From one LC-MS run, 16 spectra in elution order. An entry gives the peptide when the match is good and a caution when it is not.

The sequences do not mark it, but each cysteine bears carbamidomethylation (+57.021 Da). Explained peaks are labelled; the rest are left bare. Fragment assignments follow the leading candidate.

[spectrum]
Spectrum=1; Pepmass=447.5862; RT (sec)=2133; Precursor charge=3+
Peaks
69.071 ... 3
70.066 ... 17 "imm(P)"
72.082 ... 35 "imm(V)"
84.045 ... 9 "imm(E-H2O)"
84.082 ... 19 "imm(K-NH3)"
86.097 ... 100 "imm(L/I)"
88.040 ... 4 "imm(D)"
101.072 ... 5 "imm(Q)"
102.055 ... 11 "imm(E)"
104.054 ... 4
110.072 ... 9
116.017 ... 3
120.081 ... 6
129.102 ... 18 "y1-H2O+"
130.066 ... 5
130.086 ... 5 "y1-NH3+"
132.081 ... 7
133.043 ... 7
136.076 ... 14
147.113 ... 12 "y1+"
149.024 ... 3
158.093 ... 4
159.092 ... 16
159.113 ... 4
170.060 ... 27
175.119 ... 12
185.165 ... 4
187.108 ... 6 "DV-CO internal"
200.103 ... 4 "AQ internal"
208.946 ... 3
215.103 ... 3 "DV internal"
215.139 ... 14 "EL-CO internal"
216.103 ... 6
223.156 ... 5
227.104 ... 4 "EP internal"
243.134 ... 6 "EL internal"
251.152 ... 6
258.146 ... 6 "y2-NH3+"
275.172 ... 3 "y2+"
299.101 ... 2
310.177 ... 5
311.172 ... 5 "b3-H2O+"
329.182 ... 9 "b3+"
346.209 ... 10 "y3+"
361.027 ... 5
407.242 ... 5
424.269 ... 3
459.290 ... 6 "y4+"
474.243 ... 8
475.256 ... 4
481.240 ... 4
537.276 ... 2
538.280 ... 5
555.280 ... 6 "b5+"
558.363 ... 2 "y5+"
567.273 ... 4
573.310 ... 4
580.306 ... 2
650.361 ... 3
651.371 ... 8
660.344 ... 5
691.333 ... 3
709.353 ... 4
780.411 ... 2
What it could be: {"KAEPELDVIAQK": "confident, 99%"}
Source protein: Microtubule-associated protein (MAP2, A0ABI7YUH5)
Another precursor seems to contribute: HLGVCISVANNR, 3+, precursor 447.23. Ions: 175.12 y1+ | 251.15 b2+ | 407.24 b4+ | 474.24 y4+ | 567.27 b5+ | 573.31 y5+ | 660.34 y6+

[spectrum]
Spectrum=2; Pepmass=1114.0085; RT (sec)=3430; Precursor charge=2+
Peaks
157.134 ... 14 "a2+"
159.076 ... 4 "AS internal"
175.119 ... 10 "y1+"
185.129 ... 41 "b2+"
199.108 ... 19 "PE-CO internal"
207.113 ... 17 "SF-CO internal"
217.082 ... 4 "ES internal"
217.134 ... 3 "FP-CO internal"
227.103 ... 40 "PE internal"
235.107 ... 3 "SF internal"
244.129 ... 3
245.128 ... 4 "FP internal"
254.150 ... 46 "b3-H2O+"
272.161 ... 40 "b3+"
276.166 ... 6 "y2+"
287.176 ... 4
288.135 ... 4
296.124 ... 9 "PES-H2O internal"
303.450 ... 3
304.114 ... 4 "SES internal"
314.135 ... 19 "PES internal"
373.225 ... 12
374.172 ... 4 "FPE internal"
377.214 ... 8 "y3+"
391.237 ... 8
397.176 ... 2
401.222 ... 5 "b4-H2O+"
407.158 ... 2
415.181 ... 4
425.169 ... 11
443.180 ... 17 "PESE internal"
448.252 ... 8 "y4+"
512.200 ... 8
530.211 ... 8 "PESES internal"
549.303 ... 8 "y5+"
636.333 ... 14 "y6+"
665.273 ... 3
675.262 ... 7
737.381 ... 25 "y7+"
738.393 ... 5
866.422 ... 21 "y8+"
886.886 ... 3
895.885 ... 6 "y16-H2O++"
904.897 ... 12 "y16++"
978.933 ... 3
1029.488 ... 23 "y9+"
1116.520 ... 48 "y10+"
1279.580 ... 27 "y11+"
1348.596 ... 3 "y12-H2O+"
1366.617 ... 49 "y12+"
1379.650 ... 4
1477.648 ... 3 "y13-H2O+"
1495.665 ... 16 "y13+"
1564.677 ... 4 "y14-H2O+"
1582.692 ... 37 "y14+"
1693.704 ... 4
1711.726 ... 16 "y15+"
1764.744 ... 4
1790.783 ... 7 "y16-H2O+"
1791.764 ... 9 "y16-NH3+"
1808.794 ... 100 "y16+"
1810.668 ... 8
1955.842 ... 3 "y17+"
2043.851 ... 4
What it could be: {"IASFPESESYSYETSTATTR": "confident, 99%"}
Source protein: Microtubule associated protein 1B (MAP1B, A0ABI7Y8G7)

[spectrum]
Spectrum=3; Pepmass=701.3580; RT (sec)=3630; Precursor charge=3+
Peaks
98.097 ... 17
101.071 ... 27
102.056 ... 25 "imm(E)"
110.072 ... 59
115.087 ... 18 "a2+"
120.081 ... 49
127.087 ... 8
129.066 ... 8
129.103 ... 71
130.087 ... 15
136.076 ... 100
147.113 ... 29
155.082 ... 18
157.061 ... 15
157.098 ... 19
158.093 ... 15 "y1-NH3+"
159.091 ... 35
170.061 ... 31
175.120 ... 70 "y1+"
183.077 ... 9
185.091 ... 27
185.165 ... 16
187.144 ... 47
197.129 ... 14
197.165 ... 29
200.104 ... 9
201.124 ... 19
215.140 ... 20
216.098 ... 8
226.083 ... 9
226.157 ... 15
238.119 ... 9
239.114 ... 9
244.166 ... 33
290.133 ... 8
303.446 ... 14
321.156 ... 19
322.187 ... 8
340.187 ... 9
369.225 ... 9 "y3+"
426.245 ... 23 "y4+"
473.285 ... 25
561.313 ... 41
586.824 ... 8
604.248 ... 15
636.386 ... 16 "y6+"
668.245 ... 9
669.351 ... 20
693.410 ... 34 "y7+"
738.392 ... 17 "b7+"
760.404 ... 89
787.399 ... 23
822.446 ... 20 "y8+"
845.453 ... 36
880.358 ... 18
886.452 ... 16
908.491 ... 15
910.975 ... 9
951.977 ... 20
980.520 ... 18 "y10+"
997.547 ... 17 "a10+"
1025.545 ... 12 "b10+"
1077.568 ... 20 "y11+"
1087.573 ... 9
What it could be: {"AADRLPNLSSPSAEGPLGPPR": "fairly confident, 90%"}
Source protein: Target of myb1 membrane trafficking protein (TOM1, A0ABI7Z3R3)

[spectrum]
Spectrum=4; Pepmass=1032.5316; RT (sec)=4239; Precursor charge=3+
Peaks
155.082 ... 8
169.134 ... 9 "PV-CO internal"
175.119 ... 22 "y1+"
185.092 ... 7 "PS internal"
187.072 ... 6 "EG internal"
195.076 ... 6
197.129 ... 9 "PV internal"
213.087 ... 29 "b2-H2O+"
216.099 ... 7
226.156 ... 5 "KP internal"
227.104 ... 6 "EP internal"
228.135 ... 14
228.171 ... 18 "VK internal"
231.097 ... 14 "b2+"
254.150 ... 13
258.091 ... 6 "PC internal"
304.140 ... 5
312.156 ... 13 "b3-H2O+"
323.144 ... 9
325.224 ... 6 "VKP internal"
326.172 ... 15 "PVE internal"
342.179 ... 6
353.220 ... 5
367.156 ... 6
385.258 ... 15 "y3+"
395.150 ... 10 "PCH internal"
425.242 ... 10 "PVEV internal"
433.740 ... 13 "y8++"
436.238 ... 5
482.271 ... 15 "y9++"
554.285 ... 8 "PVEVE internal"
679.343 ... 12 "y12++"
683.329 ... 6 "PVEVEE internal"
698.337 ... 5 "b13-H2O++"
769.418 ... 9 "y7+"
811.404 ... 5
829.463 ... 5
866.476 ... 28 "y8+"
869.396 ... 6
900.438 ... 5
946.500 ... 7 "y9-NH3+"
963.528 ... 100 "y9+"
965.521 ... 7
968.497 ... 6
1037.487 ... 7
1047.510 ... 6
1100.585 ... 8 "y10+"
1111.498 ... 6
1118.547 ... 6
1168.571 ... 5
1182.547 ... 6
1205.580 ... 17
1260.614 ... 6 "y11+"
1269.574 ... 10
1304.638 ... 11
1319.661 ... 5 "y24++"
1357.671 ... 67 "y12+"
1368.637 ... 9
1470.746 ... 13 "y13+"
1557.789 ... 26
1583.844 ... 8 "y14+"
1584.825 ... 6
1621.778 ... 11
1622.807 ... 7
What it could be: {"ETVKPVEVEEGESVILPCHPPPSAEPLR": "fairly confident, 90%"}
Source protein: L1 cell adhesion molecule (L1CAM, A0ABI7VRW1)

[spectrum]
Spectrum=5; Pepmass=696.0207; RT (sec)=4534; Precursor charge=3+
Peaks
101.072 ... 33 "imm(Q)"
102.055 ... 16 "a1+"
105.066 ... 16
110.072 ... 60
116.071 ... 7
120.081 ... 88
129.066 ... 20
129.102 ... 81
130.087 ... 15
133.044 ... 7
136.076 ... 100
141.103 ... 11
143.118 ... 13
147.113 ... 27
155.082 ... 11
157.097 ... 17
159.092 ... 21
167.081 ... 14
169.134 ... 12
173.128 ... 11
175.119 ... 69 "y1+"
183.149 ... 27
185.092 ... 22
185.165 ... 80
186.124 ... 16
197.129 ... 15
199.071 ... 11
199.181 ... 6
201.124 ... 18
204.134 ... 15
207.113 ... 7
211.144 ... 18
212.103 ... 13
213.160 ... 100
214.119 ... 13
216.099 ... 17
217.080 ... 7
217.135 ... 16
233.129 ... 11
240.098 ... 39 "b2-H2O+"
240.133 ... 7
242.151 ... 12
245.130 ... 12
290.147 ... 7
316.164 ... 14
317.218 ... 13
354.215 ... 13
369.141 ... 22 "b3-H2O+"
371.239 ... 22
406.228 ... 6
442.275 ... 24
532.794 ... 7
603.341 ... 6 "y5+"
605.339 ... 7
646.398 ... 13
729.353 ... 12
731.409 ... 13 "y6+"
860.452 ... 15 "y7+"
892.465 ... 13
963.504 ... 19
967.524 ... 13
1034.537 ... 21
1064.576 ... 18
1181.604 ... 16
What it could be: {"EQELQQTLQQEQSVLER": "fairly confident, 90%"}
Source protein: Plectin (PYGM, A0ABI7VTX6)

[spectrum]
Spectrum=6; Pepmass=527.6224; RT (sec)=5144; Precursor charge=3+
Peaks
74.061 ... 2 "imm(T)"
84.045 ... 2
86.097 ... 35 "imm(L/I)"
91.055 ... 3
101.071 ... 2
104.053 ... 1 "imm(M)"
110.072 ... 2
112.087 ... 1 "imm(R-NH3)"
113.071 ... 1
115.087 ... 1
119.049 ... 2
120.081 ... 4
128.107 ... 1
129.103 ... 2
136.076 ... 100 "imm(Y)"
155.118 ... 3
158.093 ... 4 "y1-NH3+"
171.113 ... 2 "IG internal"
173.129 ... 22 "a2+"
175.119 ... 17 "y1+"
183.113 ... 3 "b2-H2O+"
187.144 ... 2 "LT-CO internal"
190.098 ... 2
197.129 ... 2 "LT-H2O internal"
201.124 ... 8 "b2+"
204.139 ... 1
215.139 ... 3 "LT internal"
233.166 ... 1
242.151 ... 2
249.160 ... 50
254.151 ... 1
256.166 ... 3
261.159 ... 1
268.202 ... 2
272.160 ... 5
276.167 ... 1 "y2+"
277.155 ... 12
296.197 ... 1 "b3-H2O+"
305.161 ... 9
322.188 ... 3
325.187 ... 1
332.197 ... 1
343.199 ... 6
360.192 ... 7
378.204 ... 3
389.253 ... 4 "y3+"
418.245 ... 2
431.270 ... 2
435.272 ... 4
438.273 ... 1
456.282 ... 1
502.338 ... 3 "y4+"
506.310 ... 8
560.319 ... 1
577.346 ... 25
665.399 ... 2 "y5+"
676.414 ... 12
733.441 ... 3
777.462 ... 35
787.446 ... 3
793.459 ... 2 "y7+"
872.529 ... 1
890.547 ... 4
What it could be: {"SIIGMGTGAGAYILTR": "fairly confident, 90%"}
Source protein: N-myc downstream-regulated gene 1 protein (NDRG1, A0ABI7WCY6)
Another precursor seems to contribute: YLTVAAIFR, 2+, precursor 527.31. Ions: 277.16 b2+ | 322.19 y2+ | 378.20 b3+ | 435.27 y3+ | 506.31 y4+ | 577.35 y5+ | 676.41 y6+ | 777.46 y7+ | 890.55 y8+

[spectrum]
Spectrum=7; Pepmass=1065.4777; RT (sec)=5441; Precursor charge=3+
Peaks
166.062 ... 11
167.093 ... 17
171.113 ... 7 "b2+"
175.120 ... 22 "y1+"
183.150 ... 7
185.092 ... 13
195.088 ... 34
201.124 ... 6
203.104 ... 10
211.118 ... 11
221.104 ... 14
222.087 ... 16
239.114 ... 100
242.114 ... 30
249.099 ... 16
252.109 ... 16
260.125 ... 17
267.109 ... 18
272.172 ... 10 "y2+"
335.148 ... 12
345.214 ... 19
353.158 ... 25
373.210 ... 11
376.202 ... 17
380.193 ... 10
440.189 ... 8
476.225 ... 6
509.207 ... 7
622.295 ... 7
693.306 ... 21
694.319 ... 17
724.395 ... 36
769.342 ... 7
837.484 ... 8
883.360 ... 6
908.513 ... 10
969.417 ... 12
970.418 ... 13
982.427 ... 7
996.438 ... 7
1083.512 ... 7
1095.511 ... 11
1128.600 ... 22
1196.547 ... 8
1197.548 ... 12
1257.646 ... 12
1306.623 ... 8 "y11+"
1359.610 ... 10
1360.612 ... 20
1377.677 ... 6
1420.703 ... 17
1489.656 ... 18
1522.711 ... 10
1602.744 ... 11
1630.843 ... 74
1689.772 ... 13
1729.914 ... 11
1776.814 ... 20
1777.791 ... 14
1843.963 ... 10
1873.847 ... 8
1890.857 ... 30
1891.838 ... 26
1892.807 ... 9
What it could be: {"VAEDLESEGLM(ox)AEEVQAAQQQEVYGAMPR": "tentative, 60%"}
Another precursor seems to contribute: TTGIVLDSGDGVTHNVPIYEGYALPHAIMR, 3+, precursor 1066.21. Ions: 203.10 b2+ | 260.13 b3+ | 373.21 b4+ | 724.40 y6+ | 908.51 y8+ | 1128.60 y10+ | 1257.65 y11+ | 1420.70 y12+ | 1630.84 y14+ | 1729.91 y15+ | 1843.96 y16+

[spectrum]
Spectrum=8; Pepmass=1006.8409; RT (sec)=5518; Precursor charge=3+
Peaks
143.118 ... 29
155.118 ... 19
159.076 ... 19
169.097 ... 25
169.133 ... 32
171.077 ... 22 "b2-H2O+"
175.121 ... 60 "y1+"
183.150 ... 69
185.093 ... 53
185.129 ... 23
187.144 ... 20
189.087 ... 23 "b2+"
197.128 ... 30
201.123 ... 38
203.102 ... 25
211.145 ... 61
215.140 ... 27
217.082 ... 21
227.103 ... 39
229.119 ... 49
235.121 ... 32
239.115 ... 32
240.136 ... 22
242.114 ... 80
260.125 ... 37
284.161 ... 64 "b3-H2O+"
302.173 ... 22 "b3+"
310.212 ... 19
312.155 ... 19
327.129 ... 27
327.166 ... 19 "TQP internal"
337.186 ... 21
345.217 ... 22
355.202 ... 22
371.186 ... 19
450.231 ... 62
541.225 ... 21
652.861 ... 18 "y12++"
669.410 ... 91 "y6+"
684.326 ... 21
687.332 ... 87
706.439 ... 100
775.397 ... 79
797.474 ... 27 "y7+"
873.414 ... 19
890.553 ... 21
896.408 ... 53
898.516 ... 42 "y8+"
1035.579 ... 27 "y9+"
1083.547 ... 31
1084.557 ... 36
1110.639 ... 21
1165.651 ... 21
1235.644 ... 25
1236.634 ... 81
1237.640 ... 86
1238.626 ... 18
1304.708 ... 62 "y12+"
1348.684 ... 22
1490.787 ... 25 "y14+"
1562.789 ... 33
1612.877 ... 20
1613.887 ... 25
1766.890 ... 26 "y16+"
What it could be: {"STLMDTLFNTKFEGEPATHTQPGVQLR": "fairly confident, 90%"}
Source protein: Septin-type G domain-containing protein (SEPTIN6, A0ABI7VUJ0)

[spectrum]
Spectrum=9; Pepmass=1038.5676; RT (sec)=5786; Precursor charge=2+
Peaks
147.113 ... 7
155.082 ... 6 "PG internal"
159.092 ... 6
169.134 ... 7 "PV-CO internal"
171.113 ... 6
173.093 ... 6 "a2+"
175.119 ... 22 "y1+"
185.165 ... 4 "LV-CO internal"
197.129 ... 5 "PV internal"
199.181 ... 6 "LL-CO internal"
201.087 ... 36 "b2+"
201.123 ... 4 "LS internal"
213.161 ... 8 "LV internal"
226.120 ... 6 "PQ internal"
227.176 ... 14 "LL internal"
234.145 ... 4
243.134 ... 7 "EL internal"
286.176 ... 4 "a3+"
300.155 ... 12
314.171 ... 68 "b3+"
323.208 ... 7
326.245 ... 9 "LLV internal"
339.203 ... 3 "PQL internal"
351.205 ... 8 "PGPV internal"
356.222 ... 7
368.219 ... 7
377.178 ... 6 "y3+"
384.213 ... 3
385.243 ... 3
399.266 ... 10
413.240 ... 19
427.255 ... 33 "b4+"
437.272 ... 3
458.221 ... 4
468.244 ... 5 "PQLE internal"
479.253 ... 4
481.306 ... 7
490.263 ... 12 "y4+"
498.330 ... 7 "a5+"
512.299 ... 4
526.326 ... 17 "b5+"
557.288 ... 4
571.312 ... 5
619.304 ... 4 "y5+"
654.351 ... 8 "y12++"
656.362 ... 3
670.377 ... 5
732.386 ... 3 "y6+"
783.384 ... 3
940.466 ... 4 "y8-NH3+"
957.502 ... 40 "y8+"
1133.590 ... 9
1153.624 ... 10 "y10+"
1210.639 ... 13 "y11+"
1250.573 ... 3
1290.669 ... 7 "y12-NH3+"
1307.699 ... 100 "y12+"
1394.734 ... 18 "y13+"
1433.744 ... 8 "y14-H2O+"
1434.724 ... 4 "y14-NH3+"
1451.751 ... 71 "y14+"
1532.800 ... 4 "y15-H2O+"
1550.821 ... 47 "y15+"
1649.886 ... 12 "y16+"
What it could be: {"AELLVVGSPGPVPQLELSDR": "confident, 99%"}
Source protein: L1 cell adhesion molecule (L1CAM, A0ABI7VRW1)

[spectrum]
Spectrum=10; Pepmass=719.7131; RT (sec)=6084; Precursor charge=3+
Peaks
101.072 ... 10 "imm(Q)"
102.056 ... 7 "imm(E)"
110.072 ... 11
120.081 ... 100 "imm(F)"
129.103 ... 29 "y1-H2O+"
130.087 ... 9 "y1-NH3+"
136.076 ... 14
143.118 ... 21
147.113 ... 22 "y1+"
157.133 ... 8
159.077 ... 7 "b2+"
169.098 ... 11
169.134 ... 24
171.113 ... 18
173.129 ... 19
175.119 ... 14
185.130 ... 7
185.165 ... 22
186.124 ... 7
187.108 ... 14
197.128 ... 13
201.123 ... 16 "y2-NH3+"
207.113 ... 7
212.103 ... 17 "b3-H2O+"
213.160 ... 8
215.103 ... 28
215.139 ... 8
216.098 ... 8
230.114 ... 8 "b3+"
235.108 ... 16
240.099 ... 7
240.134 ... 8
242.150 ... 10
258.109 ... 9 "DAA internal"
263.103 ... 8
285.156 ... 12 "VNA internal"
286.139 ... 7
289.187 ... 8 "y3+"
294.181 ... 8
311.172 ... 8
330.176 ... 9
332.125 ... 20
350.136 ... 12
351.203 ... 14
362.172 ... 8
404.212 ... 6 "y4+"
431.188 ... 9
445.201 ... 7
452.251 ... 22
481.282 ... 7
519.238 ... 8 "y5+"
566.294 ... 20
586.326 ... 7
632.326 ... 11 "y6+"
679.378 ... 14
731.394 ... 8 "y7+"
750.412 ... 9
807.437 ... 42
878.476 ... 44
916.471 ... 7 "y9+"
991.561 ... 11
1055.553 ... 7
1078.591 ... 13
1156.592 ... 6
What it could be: {"ASAFALQEQPVVNAVIDDAAK": "fairly confident, 90%"}
Source protein: Dihydrolipoyllysine-residue succinyltransferase component of 2-oxoglutarate dehydrogenase complex, mitochondrial (DLST, A0ABI8ACZ6)
Another precursor seems to contribute: VDFSLAGALNTGFK, 2+, precursor 720.38. Ions: 215.10 b2+ | 294.18 y2+ | 351.20 y3+ | 362.17 b3+ | 452.25 y4+ | 566.29 y5+ | 679.38 y6+ | 750.41 y7+ | 807.44 y8+ | 878.48 y9+ | 991.56 y10+ | 1078.59 y11+

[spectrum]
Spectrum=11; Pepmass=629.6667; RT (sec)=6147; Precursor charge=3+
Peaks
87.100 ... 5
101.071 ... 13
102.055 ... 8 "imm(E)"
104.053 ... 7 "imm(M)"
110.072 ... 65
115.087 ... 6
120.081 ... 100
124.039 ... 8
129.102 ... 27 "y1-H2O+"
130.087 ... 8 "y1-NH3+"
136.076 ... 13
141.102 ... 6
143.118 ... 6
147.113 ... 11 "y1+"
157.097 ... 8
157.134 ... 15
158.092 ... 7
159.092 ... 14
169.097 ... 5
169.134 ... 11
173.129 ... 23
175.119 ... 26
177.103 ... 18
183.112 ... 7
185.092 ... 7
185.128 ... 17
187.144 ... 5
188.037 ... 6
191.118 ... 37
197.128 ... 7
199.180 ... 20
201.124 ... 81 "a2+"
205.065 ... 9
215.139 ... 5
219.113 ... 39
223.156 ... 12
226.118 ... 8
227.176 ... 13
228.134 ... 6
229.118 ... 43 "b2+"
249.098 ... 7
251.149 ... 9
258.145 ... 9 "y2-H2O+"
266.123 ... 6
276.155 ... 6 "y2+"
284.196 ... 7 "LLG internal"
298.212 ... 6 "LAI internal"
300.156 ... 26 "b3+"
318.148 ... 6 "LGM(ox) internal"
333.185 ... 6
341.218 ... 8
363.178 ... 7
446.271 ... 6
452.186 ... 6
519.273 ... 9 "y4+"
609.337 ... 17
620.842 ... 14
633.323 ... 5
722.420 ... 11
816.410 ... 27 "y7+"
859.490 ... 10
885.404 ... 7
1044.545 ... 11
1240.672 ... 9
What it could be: {"DLAILLGM(ox)LDPAEKDEK": "fairly confident, 90%"}
Source protein: Peroxiredoxin-6 (PRDX6, A0ABI7WE97)

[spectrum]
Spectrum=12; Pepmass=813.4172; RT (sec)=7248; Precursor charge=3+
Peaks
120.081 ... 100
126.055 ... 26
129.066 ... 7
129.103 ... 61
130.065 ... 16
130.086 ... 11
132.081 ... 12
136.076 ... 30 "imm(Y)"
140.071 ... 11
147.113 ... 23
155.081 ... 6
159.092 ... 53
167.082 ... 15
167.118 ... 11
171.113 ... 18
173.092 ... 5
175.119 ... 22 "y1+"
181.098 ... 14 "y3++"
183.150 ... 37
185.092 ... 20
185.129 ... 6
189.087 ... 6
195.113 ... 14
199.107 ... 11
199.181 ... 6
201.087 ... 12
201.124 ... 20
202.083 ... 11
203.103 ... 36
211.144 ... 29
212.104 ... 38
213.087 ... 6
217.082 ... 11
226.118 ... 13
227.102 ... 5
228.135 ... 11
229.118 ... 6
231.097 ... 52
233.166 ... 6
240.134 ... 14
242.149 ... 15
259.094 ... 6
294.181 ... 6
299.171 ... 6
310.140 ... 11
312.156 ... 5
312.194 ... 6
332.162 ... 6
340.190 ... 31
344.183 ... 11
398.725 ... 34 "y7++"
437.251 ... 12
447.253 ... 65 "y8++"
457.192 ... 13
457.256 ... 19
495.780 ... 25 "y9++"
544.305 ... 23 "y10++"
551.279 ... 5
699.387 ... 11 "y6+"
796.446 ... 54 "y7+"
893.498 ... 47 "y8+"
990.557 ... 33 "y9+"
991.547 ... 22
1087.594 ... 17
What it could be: {"LRM(ox)LYRDCARPPPPPLQADR": "fairly confident, 90%"}
Source protein: HECT domain-containing protein (HECTD4, A0ABI7Y100)

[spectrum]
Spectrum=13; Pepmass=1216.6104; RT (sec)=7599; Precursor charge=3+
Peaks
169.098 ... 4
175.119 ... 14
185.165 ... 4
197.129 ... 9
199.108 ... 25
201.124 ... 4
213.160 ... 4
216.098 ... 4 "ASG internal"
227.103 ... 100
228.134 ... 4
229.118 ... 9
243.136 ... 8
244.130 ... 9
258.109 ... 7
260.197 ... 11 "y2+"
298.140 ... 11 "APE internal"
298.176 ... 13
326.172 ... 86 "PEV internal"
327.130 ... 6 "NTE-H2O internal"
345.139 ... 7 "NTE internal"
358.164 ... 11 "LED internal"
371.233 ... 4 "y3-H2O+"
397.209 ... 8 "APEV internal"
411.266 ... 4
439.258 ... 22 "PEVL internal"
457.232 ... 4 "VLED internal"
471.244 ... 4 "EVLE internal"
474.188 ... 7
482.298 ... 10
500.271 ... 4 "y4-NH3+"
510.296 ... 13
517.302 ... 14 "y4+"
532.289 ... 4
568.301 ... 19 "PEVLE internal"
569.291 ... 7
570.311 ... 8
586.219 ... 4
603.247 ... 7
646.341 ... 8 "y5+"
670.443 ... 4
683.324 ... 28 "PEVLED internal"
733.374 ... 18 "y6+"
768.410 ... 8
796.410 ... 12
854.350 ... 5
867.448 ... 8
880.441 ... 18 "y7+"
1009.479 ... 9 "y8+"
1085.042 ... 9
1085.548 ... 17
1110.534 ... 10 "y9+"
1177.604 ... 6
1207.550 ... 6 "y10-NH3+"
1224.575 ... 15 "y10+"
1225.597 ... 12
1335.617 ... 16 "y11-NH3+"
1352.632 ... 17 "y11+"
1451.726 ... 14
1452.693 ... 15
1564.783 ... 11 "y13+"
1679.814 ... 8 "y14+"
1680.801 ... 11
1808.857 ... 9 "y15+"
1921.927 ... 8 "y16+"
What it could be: {"AASGPAM(ox)GKTNSKLAPEVLEDLVQNTEFSEQELK": "fairly confident, 90%"}
Source protein: Hippocalcin-like protein 4 (HPCAL4, A0ABI8AHS7)

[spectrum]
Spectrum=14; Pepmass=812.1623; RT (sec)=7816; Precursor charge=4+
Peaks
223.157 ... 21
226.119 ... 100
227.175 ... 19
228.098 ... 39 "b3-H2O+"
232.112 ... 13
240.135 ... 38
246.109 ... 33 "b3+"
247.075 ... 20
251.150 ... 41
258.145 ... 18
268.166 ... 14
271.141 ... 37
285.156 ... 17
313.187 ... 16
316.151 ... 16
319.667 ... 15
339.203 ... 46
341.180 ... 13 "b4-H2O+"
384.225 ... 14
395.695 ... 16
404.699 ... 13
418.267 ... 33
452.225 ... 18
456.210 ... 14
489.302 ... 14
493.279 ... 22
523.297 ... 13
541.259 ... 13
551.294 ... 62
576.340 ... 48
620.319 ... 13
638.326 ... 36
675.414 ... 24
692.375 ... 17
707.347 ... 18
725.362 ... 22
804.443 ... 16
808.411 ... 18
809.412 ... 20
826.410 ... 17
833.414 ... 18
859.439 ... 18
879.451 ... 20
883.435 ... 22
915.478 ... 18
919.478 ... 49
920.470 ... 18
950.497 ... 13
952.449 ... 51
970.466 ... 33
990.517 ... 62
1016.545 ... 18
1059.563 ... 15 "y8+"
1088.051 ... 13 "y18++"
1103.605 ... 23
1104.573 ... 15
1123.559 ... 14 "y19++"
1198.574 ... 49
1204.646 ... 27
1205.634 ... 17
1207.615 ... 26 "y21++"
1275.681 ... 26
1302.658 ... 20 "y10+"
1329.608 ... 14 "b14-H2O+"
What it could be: {"SGTIGSSELPAAFEAAGFHLNEHLYNMIIR": "tentative, 60%"}

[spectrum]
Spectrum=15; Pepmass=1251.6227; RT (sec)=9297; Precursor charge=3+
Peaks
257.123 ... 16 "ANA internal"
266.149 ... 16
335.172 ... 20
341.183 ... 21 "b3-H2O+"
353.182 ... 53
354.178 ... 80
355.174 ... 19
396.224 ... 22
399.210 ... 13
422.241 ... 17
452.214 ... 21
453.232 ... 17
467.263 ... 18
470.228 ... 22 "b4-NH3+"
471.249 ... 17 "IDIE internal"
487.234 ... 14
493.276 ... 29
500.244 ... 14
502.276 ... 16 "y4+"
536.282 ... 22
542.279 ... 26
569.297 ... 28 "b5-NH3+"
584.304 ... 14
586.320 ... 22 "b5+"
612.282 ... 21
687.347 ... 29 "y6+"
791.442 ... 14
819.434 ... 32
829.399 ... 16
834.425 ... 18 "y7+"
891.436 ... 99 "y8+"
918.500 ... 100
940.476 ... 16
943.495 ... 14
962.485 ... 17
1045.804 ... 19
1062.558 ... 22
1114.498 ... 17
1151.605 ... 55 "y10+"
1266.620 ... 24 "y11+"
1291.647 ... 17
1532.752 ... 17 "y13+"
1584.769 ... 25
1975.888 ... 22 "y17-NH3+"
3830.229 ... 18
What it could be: {"TKEQVMLLIDIELAYMNTNHEDFIGFANAQQR": "fairly confident, 90%"}
Source protein: dynamin GTPase (DNM1, A0ABI8ADH2)

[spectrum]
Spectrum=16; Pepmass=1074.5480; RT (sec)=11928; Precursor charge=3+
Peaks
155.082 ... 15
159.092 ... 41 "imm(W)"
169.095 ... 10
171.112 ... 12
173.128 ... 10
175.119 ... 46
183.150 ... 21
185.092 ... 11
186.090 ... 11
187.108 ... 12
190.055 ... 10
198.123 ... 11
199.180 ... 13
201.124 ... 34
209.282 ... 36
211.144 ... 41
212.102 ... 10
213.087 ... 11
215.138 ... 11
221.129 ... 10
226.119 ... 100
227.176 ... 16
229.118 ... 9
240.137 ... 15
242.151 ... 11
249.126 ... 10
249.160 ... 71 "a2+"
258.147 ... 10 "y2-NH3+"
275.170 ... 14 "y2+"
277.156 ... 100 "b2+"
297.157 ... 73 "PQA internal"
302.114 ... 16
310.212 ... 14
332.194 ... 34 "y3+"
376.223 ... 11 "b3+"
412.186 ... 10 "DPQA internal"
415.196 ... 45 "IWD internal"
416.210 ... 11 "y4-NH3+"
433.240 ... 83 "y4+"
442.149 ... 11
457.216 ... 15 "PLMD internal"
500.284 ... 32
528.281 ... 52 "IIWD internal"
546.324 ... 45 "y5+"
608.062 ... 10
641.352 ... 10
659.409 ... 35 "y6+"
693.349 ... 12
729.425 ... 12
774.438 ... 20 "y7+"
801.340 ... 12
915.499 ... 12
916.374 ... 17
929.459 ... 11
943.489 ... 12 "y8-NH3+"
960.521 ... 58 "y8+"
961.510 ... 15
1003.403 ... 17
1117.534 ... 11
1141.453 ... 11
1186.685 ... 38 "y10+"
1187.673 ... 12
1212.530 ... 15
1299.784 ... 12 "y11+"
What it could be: {"YLVTFSPLMDTQDDPQAIIIWDILTGQK": "fairly confident, 90%"}
Source protein: Eukaryotic translation initiation factor 3 subunit B (EIF3B, A0ABI7W587)

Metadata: The material is from Felis catus. Tissue homogenized in 8 M urea, reduced (TCEP), alkylated (iodoacetamide), trypsin digested, C18 cleaned; nanoLC DDA on Q Exactive HF, mostly 4 h gradients, three replicate runs per tissue. Sample conditions: material: brain tissue; health: healthy. The protease used was trypsin. Instrument: Q Exactive HF, HCD.